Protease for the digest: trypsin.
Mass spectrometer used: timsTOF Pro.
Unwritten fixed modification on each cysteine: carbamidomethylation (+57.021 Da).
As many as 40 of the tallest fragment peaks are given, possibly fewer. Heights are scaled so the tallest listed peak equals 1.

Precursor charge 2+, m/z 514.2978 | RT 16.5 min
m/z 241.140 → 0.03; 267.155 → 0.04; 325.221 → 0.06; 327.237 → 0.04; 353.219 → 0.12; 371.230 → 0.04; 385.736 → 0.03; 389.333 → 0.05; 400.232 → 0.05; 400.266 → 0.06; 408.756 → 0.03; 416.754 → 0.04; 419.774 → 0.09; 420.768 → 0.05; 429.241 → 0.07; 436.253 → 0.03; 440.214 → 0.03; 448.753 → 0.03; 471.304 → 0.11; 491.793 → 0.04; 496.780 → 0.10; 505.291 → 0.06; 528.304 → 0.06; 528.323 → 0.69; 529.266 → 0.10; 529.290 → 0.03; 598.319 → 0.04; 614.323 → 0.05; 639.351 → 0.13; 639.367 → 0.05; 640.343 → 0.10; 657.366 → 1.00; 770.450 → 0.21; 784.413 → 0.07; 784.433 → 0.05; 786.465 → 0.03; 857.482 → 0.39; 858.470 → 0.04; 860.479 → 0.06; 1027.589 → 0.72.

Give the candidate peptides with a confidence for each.
GLSIEGARPK
Confidence: almost certain

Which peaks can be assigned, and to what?
y(6)	657.366
prec	1027.589
y(5)	528.323
y(8)	857.482
y(7)	770.450
y(6)-H2O	639.351
b(4)-H2O	353.219
y(4)	471.304
y(6)-NH3	640.343
y(8)++	429.241
prec-H2O++	505.291
y(3)	400.266
b(8)	784.433
b(4)	371.230
y(7)++	385.736

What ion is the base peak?
That's y(6) at m/z 657.366, in other words the last 6 residues (EGARPK), charge 1+.

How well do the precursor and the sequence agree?
From the calculated m/z, 514.2984, an error of -1.1 ppm follows.

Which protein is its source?
Aminopeptidase N (CCNA_03680, A0A0H3CCT8), residues 671 to 680.

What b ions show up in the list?
b4 and b8.